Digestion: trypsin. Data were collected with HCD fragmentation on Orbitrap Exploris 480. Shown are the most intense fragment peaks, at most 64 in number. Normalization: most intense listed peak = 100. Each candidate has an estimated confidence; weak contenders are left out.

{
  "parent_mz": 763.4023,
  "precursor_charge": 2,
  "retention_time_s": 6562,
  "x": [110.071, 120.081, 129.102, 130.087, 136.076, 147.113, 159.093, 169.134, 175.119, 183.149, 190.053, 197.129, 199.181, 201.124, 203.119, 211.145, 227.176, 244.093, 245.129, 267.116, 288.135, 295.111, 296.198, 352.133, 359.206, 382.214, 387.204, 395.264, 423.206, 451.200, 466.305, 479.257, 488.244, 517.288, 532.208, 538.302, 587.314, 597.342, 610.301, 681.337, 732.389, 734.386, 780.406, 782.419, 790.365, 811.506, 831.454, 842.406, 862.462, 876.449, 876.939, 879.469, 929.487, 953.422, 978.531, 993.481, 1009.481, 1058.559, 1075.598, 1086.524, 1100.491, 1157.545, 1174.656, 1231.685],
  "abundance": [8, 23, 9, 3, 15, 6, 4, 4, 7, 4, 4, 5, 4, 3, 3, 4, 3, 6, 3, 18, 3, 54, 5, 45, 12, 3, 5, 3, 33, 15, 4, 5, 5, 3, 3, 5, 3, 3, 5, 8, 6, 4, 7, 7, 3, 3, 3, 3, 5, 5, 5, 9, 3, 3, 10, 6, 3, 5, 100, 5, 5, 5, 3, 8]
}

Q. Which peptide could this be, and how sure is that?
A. {"M[+15.9949]FGVPVVVAMNAFK": 0.99}

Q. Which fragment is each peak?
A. 1075.598 = y10 | 295.111 = b2 | 352.133 = b3 | 423.206 = a4 | 120.081 = Imm-F | 267.116 = a2 | 451.200 = b4 | 879.469 = y8 | 129.102 = y1-H2O | 1231.685 = y12 | 681.337 = y6 | 780.406 = y7 | 147.113 = y1 | 610.301 = y5 | 538.302 = y10²⁺ | 479.257 = y4 | 197.129 = internal VP | 296.198 = internal VPV | 387.204 = b4-CH4SO | 1058.559 = y10-NH3 | 169.134 = internal VP-CO | 466.305 = internal PVVVA | 288.135 = b3-CH4SO | 395.264 = internal VPVV | 597.342 = internal PVVVAM | 1174.656 = y11 | 130.087 = y1-NH3

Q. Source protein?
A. C-1-tetrahydrofolate synthase, cytoplasmic (Mthfd1, P27653), residues 747 to 760 (not unique: other genes encoding it, 1).